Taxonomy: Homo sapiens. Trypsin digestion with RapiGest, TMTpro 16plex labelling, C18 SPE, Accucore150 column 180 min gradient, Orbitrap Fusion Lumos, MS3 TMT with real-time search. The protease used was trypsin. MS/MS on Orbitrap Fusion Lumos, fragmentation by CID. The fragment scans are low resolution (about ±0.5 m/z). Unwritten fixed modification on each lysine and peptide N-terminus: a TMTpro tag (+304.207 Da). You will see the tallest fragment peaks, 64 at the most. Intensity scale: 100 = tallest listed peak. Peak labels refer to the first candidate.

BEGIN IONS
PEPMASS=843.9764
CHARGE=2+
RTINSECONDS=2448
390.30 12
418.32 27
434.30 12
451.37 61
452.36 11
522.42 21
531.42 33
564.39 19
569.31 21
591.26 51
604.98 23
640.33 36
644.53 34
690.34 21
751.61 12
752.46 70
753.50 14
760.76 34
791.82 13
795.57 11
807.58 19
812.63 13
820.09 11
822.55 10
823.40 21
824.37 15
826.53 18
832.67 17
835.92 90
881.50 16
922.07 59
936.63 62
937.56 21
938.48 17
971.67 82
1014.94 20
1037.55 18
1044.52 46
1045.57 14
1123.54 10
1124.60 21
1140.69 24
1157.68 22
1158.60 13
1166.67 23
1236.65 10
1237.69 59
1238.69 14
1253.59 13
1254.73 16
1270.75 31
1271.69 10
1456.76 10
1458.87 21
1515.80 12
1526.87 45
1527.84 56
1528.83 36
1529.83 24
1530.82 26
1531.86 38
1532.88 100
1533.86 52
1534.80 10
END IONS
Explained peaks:
- y1, 451.37
- b5, 822.55
- b9, 1236.65
- y1-NH3, 434.30
- y2 or b3, 564.39
- y7 or b8, 1123.54
- precursor-NH3++, 835.92
- y1 isotope, 452.36
Peptide matches:
* ATSEEDVSIK	0.55
* other	0.45